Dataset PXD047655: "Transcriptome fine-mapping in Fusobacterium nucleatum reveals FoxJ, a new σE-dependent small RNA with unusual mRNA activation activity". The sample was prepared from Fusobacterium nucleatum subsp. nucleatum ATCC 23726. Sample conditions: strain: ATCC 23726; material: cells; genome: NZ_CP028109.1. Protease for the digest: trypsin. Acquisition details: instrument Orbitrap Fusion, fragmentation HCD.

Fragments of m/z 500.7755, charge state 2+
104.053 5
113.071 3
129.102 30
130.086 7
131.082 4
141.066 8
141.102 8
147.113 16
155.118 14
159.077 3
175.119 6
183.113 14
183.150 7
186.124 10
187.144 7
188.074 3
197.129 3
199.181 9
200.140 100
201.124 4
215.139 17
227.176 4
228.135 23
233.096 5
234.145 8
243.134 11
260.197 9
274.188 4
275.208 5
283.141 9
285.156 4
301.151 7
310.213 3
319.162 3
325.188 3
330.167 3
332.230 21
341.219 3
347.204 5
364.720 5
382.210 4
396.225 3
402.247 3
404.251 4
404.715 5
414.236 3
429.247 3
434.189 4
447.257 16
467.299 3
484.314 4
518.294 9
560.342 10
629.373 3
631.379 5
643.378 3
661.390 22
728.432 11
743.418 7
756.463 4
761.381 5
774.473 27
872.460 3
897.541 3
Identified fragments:
y1-H2O 129.102
y1-NH3 130.086
a2 131.082
b2-H2O 141.066
y1 147.113
b2 159.077
y2 234.145
y7 2+ 364.720
y4 404.251
y5 518.294
y6 631.379
y7 728.432
Call: GTNPINGLSK
Probability correct: 90%
Calculated monoisotopic mass: 999.5349 Da; Mass error: +1.5 ppm; Explained intensity: 19%; Bonds covered: 7 of 9; Protein: Fusobacterium outer membrane protein family (HMPREF0397_1154, D5RD69); Residues: 1491-1500; Protein's organism: Fusobacterium nucleatum; Neutral mass: 999.536 Da; Residues the ladder does not order: G1-T2, G7-L8